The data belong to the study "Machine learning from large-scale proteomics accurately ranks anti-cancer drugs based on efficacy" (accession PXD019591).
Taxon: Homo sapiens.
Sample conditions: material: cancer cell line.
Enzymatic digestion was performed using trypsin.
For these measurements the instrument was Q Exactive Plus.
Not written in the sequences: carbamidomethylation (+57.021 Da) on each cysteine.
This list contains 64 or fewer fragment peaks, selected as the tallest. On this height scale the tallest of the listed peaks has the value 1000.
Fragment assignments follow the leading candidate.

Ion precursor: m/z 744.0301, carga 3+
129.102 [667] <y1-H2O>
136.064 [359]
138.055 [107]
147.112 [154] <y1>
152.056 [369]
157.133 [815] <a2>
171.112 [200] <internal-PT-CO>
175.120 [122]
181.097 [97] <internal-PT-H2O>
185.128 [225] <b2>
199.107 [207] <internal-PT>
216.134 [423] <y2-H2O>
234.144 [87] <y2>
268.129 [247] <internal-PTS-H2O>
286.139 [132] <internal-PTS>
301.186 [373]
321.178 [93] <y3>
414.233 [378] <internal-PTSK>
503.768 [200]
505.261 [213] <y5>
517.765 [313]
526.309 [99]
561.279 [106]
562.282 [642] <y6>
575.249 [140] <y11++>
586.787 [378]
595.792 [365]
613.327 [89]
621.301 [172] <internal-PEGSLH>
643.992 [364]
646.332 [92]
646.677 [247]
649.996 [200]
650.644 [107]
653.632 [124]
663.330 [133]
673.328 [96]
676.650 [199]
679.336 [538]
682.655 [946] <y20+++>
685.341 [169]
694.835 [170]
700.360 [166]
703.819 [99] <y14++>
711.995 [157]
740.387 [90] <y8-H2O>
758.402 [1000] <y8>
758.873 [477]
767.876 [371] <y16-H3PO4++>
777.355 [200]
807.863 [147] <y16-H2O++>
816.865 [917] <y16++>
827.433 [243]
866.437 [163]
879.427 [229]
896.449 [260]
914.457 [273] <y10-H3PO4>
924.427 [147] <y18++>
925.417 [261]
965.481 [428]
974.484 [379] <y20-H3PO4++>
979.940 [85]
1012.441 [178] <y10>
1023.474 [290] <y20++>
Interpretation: ALPTSKPEGSLHSS(+79.97)PVGPSSSK (0.90); alternatively ALPTSKPEGSLHS(+79.97)SPVGPSSSK (0.10)
Formula: C92H153N26O36P | Monoisotopic mass: 2229.0678 Da | Precursor mass error: +0.3 ppm | Matched intensity: 55% | Backbone bonds with an ion: 12 of 21 | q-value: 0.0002 | Protein: Zinc finger CCCH domain-containing protein 4 (ZC3H4, Q9UPT8) | Location: 895-916 | Protein's organism: Homo sapiens | Measured neutral mass: 2229.068 Da | Order not shown by the fragments: A1-L2, P3-T4, S5-K6, P7-E8, G9-L11, S13-S14, P15-V16, P18-S19